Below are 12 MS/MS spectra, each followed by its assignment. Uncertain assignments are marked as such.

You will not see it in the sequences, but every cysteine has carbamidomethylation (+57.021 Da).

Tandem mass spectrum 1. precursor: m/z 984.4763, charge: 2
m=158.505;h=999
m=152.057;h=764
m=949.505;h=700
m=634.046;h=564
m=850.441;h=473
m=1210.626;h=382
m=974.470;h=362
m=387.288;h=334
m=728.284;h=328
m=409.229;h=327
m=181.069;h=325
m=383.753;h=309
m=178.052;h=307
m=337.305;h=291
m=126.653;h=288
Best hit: EQGLNSENFVAFNLTER
Match confidence: tentative
Annotated peaks:
850.441  y(7)
949.505  y(8)
1210.626  y(10)

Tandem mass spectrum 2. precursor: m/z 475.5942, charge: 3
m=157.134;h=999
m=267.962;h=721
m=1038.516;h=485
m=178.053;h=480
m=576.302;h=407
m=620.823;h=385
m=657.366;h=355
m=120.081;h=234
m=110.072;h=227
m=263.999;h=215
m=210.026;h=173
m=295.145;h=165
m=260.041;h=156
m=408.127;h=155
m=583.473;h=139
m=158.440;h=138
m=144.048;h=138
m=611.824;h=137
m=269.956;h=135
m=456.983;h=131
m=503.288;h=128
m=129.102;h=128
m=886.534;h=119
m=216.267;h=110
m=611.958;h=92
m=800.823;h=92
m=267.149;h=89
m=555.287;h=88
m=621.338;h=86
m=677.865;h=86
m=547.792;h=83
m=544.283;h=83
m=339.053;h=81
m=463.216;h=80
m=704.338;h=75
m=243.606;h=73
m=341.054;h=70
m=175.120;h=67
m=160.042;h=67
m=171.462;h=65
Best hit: ALGCHSIDRVLLA
Match confidence: fairly confident
Explained intensity: 27%
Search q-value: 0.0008
Protein: Cytidine deaminase (cdd, P0ABF6)
Location: 282-294
Taxon: Escherichia coli
Annotated peaks:
110.072  H immonium
157.134  a(2)
503.288  y(9)-H2O^2
555.287  b(10)^2
611.824  b(11)^2
620.823  y(11)^2
886.534  y(8)

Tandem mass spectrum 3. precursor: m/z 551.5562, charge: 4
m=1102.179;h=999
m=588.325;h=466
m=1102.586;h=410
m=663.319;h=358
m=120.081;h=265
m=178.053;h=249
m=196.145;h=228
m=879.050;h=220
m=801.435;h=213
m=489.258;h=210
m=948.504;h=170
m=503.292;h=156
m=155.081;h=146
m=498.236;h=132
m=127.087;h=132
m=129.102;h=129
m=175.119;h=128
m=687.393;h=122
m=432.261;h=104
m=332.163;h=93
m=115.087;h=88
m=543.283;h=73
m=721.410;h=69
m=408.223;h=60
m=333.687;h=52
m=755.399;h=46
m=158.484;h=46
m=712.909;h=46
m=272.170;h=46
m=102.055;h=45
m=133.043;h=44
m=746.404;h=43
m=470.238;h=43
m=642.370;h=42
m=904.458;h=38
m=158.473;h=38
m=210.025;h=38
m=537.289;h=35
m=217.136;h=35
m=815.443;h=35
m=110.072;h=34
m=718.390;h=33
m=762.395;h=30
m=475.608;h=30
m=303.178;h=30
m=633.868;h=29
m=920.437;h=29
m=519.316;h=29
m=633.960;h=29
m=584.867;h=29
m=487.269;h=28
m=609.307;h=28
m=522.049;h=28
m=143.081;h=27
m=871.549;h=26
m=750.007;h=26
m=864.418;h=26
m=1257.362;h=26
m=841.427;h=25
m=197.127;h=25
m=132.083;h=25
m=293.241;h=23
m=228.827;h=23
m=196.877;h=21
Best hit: RKVLNIFPSIDTGVCAASVR
Match confidence: fairly confident
Explained intensity: 23%
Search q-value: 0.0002
Protein: Thiol peroxidase (tpx, P0A864)
Location: 47-66
Taxon: Escherichia coli
Annotated peaks:
120.081  F immonium
133.043  C(cam) immonium
175.119  y(1)
332.163  y(6)^2
432.261  y(4)
503.292  y(5)
519.316  b(9)-H2O^2
584.867  b(10)^2
609.307  y(12)-H2O^2
633.868  b(11)-NH3^2
642.370  b(11)^2
663.319  y(6)
712.909  b(13)-NH3^2
721.410  b(13)^2
762.395  y(7)
871.549  b(7)

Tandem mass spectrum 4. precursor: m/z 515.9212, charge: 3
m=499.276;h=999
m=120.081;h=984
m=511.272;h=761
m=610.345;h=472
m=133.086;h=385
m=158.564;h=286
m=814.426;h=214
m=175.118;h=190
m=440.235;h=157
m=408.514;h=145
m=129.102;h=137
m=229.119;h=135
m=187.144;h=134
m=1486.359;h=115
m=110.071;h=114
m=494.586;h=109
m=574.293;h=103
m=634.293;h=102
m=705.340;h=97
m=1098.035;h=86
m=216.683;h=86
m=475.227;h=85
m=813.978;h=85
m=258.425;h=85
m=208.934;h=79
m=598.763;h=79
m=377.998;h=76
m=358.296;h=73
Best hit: M(ox)DDLLQGFVAQHR
Match confidence: fairly confident
Explained intensity: 49%
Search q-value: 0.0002
Protein: Pyrimidine/purine nucleotide 5'-monophosphate nucleosidase (ppnN, P0ADS0)
Location: 426-438
Taxon: Escherichia coli
Annotated peaks:
110.071  H immonium
120.081  F immonium
175.118  y(1)
229.119  internal DL
440.235  y(3)
494.586  p-CH4SO^3
511.272  y(4)
610.345  y(5)
814.426  y(7)

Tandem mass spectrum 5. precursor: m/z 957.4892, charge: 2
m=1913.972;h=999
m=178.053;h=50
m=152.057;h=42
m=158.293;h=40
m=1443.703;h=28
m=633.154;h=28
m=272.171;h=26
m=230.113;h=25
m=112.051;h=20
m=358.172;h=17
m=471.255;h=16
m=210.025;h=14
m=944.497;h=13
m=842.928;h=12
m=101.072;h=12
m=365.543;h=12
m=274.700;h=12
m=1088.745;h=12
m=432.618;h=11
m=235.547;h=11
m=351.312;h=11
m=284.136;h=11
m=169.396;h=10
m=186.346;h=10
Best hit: TQQIEELQKEWTQPR
Match confidence: fairly confident
Explained intensity: 78%
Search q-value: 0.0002
Protein: Isocitrate lyase (aceA, P0A9G6)
Location: 5-19
Taxon: Escherichia coli
Annotated peaks:
101.072  Q immonium
230.113  b(2)
272.171  y(2)
358.172  b(3)
471.255  b(4)
842.928  y(13)^2
944.497  y(7)
1913.972  p

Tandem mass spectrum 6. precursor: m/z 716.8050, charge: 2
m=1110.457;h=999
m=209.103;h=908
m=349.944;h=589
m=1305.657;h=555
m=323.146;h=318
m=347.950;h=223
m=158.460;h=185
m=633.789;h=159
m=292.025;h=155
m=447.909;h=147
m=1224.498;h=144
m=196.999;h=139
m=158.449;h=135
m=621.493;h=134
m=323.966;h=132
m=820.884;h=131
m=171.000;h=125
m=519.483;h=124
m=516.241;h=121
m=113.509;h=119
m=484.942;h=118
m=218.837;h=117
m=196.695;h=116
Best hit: AHNPYGDGQACSR
Match confidence: tentative
Annotated peaks:
209.103  b(2)
323.146  b(3)
1110.457  y(10)
1224.498  y(11)

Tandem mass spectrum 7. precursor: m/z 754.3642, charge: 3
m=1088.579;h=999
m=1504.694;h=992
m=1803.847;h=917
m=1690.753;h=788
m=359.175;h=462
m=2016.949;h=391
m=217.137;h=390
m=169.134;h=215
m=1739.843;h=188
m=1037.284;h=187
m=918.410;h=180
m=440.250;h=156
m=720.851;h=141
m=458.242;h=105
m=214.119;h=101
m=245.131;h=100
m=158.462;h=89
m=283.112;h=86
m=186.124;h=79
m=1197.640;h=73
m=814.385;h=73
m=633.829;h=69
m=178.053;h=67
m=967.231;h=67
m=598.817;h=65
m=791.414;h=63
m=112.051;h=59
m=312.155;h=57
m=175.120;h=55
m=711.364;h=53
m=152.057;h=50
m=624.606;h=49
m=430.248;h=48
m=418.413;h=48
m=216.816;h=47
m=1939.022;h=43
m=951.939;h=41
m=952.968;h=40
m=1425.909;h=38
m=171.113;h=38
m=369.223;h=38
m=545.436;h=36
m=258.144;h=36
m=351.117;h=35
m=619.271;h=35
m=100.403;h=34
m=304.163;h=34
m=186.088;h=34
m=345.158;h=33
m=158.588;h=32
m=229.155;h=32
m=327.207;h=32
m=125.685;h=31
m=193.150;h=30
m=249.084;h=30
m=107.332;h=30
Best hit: IMNVLGEPVDM(ox)KGEIGEEER
Match confidence: fairly confident
Explained intensity: 61%
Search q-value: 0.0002
Protein: ATP synthase subunit beta (atpD, P0ABB6)
Location: 88-107
Taxon: Escherichia coli
Annotated peaks:
171.113  internal LG
175.120  y(1)
186.124  internal KG
214.119  internal NV
217.137  a(2)
245.131  b(2)
304.163  y(2)
312.155  internal PVD
345.158  internal MNV
359.175  b(3)
430.248  a(4)
458.242  b(4)
619.271  y(5)
918.410  y(8)
1504.694  y(13)
1690.753  y(15)
1739.843  y(16)-CH4SO
1803.847  y(16)
2016.949  y(18)

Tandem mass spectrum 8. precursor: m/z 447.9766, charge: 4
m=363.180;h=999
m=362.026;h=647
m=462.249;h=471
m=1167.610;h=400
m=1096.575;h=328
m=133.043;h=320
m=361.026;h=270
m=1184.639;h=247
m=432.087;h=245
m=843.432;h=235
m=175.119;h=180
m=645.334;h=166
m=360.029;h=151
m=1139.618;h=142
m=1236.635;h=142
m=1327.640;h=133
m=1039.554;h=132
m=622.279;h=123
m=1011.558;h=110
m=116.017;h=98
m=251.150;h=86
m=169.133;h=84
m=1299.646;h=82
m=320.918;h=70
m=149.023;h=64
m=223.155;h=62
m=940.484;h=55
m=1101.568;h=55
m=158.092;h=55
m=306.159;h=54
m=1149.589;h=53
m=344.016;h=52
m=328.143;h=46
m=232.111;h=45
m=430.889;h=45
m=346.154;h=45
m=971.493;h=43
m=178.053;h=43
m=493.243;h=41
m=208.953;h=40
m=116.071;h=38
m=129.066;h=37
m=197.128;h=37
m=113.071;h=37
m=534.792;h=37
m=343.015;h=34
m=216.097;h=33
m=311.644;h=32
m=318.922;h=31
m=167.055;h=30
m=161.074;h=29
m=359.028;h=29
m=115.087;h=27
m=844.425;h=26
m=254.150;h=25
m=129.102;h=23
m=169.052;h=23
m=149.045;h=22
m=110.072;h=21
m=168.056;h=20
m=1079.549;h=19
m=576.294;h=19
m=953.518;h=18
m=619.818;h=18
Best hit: TNDKRIDPVGACVGMR
Match confidence: confident
Explained intensity: 57%
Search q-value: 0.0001
Protein: Transcription termination/antitermination protein NusA (nusA, P0AFF8)
Location: 240-255
Taxon: Escherichia coli
Annotated peaks:
129.066  internal GA
133.043  C(cam) immonium
158.092  y(1)-NH3
169.133  internal PV-CO
175.119  y(1)
197.128  internal PV
216.097  b(2)
254.150  internal PVG
306.159  y(2)
311.644  y(5)^2
346.154  y(3)-NH3
363.180  y(3)
462.249  y(4)
622.279  y(5)
843.432  b(7)
844.425  y(15)^2
940.484  b(8)
1011.558  a(9)
1039.554  b(9)
1079.549  b(10)-NH3
1096.575  b(10)
1139.618  a(11)
1167.610  b(11)
1299.646  a(12)
1327.640  b(12)

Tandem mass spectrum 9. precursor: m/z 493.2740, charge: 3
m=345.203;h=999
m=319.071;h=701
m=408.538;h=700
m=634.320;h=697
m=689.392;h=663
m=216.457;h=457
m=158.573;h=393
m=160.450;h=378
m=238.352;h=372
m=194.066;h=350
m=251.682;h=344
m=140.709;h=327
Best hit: M(ox)ISGILASPGIAFGK
Match confidence: tentative
Annotated peaks:
345.203  y(7)^2
689.392  y(7)

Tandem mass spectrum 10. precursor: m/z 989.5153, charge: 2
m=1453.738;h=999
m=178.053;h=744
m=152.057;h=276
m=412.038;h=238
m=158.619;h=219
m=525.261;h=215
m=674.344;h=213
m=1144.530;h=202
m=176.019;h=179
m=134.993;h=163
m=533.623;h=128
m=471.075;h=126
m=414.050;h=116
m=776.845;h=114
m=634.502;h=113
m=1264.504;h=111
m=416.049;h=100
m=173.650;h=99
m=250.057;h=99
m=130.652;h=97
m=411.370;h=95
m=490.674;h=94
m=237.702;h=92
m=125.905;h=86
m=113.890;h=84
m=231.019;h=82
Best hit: GPQIEPVLENVQPNSAASK
Match confidence: tentative
Annotated peaks:
525.261  b(5)
674.344  y(7)
1453.738  y(14)

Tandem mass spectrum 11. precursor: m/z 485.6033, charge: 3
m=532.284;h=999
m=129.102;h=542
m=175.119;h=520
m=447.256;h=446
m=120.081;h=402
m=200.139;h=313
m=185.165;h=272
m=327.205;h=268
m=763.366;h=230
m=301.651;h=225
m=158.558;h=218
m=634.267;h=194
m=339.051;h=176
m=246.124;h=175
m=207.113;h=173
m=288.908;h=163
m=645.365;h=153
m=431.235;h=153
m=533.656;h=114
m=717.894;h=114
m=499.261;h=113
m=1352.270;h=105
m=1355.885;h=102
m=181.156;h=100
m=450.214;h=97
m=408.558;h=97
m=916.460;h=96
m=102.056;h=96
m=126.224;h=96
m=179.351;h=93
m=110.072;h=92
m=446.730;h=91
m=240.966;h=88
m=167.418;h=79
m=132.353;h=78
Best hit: IVNLPGSEITQQR
Match confidence: fairly confident
Explained intensity: 35%
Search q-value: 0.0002
Protein: Respiratory nitrate reductase 1 alpha chain (narG, P09152)
Location: 1169-1181
Taxon: Escherichia coli
Annotated peaks:
102.056  E immonium
175.119  y(1)
185.165  a(2)
327.205  b(3)
431.235  y(3)
499.261  y(9)-H2O^2
532.284  y(4)
645.365  y(5)

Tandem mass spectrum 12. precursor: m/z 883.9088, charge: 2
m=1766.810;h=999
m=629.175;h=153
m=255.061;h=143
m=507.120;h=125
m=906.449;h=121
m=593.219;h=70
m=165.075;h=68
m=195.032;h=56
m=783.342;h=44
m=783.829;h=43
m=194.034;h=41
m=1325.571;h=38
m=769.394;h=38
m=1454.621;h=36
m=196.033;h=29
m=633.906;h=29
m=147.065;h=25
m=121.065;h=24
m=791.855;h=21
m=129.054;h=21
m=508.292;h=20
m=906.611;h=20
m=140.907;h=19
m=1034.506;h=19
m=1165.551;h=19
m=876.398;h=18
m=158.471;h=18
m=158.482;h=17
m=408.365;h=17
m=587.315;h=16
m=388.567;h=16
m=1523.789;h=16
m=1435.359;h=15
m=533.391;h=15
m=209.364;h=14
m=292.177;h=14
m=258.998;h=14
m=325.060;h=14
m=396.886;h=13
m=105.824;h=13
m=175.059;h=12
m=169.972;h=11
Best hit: ALQECMQHNFSVFR
Match confidence: fairly confident
Explained intensity: 55%
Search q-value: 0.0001
Protein: Succinate dehydrogenase flavoprotein subunit (sdhA, P0AC43)
Location: 462-475
Taxon: Escherichia coli
Annotated peaks:
508.292  y(4)
769.394  y(6)
783.342  y(12)-NH3^2
791.855  y(12)^2
906.449  y(7)
1034.506  y(8)
1165.551  y(9)
1325.571  y(10)
1454.621  y(11)
1766.810  p

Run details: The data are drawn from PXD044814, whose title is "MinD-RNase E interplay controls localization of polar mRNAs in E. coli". The sample analysed here came from Escherichia coli. Cleaved with trypsin. Spectrometer: Q Exactive Plus. Fragment peaks have been charge-reduced to 1+ wherever their charge could be determined.